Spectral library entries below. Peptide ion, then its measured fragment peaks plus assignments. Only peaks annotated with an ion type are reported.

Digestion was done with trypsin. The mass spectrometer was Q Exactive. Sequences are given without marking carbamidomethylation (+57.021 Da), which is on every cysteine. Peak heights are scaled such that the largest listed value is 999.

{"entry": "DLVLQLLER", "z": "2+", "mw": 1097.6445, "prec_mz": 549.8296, "mzs": [175.1188, 185.1652, 201.1236, 213.1614, 229.1179, 304.1629, 328.1872, 417.2483, 530.3306, 641.3629, 658.3887, 771.4713, 870.5382], "intensities": [334, 91, 901, 69, 927, 56, 234, 78, 319, 87, 464, 999, 426], "assignment": ["y1", "internal LV-CO", "a2", "internal LV", "b2", "y2", "b3", "y3", "y4", "y5-NH3", "y5", "y6", "y7"]}
Confidence: 99%

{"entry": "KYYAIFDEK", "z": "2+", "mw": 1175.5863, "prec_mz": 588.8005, "mzs": [102.0559, 120.0812, 129.1022, 130.0861, 136.0758, 147.1123, 235.1082, 258.1444, 276.1554, 327.1339, 391.1837, 398.1713, 509.2329, 538.2524, 651.3360, 722.3649, 885.4379, 1048.4968], "intensities": [55, 158, 999, 156, 231, 260, 82, 293, 236, 61, 91, 77, 49, 163, 74, 87, 231, 198], "assignment": ["imm. E", "imm. F", "y1-H2O", "y1-NH3", "imm. Y", "y1", "internal YA", "y2-H2O", "y2", "internal YY", "y3", "internal YYA", "b4-NH3", "y4", "y5", "y6", "y7", "y8"]}
Confidence: 99%